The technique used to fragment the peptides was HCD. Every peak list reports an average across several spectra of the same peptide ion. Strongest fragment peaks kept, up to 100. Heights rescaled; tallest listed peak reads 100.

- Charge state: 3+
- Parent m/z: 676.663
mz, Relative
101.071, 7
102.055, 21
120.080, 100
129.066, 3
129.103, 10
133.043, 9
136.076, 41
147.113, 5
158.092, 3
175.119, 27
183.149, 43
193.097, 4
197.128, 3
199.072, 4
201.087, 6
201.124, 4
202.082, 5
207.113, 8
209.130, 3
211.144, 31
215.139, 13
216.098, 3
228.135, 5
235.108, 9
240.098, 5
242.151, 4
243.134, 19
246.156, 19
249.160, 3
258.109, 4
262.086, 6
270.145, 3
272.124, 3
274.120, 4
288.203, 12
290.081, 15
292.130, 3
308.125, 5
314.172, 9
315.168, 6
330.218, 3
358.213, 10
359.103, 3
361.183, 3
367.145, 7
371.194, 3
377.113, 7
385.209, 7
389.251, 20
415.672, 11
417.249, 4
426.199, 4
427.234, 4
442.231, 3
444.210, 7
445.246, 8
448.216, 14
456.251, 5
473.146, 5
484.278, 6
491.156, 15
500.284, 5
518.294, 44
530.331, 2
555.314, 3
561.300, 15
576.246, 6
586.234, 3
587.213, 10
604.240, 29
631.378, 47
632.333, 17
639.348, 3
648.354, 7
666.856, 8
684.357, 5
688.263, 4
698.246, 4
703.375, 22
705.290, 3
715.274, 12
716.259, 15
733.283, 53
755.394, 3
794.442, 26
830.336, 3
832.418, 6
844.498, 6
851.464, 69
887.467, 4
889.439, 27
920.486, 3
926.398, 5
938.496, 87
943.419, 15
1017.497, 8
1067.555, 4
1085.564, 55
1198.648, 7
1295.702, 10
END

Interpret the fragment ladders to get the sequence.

The precursor's neutral mass is 2026.967 Da, given m/z 676.663 and charge 3+.

y ions in order from the C-terminus, measured from water plus a proton (19.018):
y1 175.119: +156.101 = R
y2 288.203: +113.084 = L/I
y3 389.251: +101.048 = T
y4 518.294: +129.043 = E
y5 631.378: +113.084 = L/I
y6 794.442: +163.064 = Y
y7 851.464: +57.022 = G
y8 938.496: +87.032 = S
y9 1085.564: +147.068 = F
y10 1198.648: +113.084 = L/I
y11 1295.702: +97.054 = P
From the final y ion to the full peptide (MH+): 732.27 = residues not identified by this step

b ions read from the N-terminal end; the starting point is a proton (1.007):
b2 290.081: +289.074 = possibly C + W
b3 377.113: +87.032 = S
b4 491.156: +114.043 = N
b5 604.240: +113.084 = L/I
b6 733.283: +129.043 = E
b7 830.336: +97.053 = P
b8 943.419: +113.083 = L/I

What the steps support is (289.074 Da)SNLEPLFSGYLETLR; they leave the rest open. I and L are not distinguished.

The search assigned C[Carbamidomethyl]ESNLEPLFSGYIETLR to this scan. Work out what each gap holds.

- C[Carbamidomethyl]E: calculated 289.073, observed 289.074
Whole peptide: calculated 2026.967 Da, measured 2026.967.

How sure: very strong, 99%
Labelled peaks: 120.08 -> F immonium, 938.50 -> y8, 851.46 -> y7, 1085.56 -> y9, 733.28 -> b6, 631.38 -> y5, 518.29 -> y4, 183.15 -> int. PL-CO, 136.08 -> Y immonium, 211.14 -> int. PL, 604.24 -> b5, 175.12 -> y1, 794.44 -> y6, 102.06 -> E immonium, 389.25 -> y3, 243.13 -> int. LE, 716.26 -> b6-NH3, 491.16 -> b4, 290.08 -> b2, 943.42 -> b8, 215.14 -> int. TL, 288.20 -> y2, 715.27 -> b6-H2O, 358.21 -> int. PLF, 587.21 -> b5-NH3, 1295.70 -> y11, 133.04 -> a1, 235.11 -> int. FS, 207.11 -> int. FS-CO, 445.25 -> int. PLFS, 648.35 -> y11(2+), 377.11 -> b3, 1198.65 -> y10, 444.21 -> int. ESNL, 315.17 -> int. SNL, 262.09 -> a2, 576.25 -> a5, 500.28 -> y4-H2O, 473.15 -> b4-H2O, 202.08 -> int. SN, 308.13 -> int. SGY, 926.40 -> b8-NH3, 228.14 -> int. NL, 1067.56 -> y9-H2O, 274.12 -> int. FSG-H2O, 830.34 -> b7, 197.13 -> int. TL-H2O, 705.29 -> a6, 920.49 -> y8-H2O, 586.23 -> b5-H2O, 158.09 -> y1-NH3, 292.13 -> int. FSG, 359.10 -> b3-H2O, 639.35 -> y11-H2O(2+)